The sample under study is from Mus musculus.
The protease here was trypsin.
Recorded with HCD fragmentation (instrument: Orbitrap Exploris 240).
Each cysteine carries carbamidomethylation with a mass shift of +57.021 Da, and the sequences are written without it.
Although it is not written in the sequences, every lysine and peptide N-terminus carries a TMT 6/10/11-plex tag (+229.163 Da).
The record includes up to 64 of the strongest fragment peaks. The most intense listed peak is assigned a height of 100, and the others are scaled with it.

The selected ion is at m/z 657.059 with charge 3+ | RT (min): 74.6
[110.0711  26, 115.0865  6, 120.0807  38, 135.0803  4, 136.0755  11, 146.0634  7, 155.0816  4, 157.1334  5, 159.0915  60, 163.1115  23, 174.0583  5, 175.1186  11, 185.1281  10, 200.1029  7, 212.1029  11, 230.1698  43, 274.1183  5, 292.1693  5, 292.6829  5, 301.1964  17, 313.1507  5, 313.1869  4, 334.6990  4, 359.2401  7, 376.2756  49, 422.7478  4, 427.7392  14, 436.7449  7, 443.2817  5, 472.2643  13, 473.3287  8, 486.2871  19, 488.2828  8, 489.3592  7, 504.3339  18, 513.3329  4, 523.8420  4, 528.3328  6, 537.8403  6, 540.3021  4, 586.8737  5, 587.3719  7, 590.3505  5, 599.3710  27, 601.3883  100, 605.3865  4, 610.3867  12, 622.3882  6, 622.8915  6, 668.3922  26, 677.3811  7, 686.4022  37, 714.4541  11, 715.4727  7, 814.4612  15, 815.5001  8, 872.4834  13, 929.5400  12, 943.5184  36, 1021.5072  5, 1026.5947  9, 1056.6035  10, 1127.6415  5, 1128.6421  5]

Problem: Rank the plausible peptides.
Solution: ANAISWALAQIPQK - very high

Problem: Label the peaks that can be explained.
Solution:
157.1334  internal-AI-CO
159.0915  imm(W)
185.1281  internal-AI
200.1029  internal-AQ
230.1698  whole tag
274.1183  internal-SW
292.6829  y3-NH3 2+
301.1964  y3 2+
313.1869  internal-LAQ
376.2756  y1
486.2871  b3
504.3339  y2
599.3710  b4
601.3883  y3
668.3922  b5-H2O
686.4022  b5
872.4834  b6
943.5184  b7
1056.6035  b8
1127.6415  b9
1128.6421  b9 13C

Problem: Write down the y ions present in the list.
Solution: y1, y2 and y3.